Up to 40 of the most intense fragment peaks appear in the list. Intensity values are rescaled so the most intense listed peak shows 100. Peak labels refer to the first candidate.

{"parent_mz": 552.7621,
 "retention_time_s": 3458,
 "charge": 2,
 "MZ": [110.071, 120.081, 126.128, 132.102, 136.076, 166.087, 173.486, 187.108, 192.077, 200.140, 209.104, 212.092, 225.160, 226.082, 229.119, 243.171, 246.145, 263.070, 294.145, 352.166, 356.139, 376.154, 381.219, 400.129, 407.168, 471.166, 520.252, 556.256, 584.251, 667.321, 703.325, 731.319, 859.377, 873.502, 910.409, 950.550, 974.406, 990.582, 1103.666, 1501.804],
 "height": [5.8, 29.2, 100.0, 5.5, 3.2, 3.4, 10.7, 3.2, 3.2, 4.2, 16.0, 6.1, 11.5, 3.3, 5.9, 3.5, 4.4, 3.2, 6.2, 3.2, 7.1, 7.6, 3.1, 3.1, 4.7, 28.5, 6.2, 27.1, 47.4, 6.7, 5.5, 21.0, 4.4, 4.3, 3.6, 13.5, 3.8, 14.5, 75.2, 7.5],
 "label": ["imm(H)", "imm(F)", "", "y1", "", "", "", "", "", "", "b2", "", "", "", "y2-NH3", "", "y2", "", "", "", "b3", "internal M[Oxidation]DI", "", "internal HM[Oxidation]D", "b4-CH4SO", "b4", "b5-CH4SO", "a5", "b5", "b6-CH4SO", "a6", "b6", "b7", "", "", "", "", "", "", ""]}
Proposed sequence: AHM[Oxidation]DIFQNL
Estimated probability: 0.99
Modified residues: oxidation on M3 | Elemental formula: C48H73N13O15S | Precursor error: +2.4 ppm | Explained intensity: 45% | Bond coverage: 7 of 8 | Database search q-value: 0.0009 | Species: Homo sapiens | Neutral mass: 1103.510 Da | Order not shown by the fragments: A1-H2

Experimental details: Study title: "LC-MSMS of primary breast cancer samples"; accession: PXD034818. Sample organism: Homo sapiens. Sample conditions: material: primary breast tumour tissue; clinical group: breast cancer; treatment: none (no chemotherapy before resection); extract: MHC class I-associated peptides. Keep in mind that nobody digested this sample with a protease before measuring it. Instrument of acquisition: Orbitrap Fusion.